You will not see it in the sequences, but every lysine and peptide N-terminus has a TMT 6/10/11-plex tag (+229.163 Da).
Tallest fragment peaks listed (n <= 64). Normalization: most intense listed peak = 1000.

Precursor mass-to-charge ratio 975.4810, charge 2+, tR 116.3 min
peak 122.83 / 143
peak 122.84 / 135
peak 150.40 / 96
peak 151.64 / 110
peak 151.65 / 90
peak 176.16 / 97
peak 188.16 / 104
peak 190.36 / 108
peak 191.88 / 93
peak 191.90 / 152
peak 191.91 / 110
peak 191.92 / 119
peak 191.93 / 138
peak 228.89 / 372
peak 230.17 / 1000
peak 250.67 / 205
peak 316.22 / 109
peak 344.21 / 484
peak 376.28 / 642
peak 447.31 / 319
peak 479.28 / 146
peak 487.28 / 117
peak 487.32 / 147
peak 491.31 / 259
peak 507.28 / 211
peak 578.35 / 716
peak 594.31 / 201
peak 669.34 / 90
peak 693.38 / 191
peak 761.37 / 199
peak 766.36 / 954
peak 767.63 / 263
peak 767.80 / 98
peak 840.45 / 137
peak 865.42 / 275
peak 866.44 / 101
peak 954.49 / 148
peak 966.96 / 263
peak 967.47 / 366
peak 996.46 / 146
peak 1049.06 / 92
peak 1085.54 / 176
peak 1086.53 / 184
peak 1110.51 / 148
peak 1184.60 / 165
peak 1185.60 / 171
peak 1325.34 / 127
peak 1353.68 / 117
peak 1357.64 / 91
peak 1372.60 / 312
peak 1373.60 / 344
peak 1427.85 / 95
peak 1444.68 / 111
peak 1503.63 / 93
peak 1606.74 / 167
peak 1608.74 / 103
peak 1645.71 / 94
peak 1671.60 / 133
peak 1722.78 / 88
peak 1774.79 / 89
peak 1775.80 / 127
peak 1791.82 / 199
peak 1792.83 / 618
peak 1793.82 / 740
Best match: NYSGDVMNFDMAK
Confidence: 99%
Modified residues: only the fixed ones | Calculated mass: 1948.9429 Da | Precursor mass error: +2.3 ppm | Bond coverage: 11 of 12 | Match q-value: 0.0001 | Precursor neutral mass: 1948.947 Da
Assignments: 230.17 = whole tag; 766.36 = b5+; 578.35 = y3+; 376.28 = y1+; 344.21 = b1+; 967.47 = precursor-NH3++ iso1; 1373.60 = b10+ iso1; 447.31 = y2+; 1372.60 = b10+; 865.42 = b6+; 966.96 = precursor-NH3++; 507.28 = b2+; 594.31 = b3+; 693.38 = y4+; 1086.53 = y7+ iso1; 1085.54 = y7+; 1185.60 = y8+ iso1; 1606.74 = y12+; 1184.60 = y8+; 954.49 = y6+; 1110.51 = b8+; 479.28 = a2+; 996.46 = b7+; 840.45 = y5+; 316.22 = a1+; 1503.63 = b11+

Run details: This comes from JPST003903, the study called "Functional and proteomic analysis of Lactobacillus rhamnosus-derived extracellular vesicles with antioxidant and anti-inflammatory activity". Organism of origin: Lacticaseibacillus rhamnosus. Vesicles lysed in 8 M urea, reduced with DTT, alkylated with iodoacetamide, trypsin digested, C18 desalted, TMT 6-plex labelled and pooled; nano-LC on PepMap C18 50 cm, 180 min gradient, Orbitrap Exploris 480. The sample: strain: BS-Pro-8 (KCTC 15876BP); material: bacterial vesicles (extracellular vesicles and cell-derived vesicles, pooled); method: TMT 6-plex, nano-LC C18, Orbitrap Exploris 480; tmt channels: extracellular vesicles and cell-derived vesicles. Proteolysis: trypsin. The fragmentation method was HCD.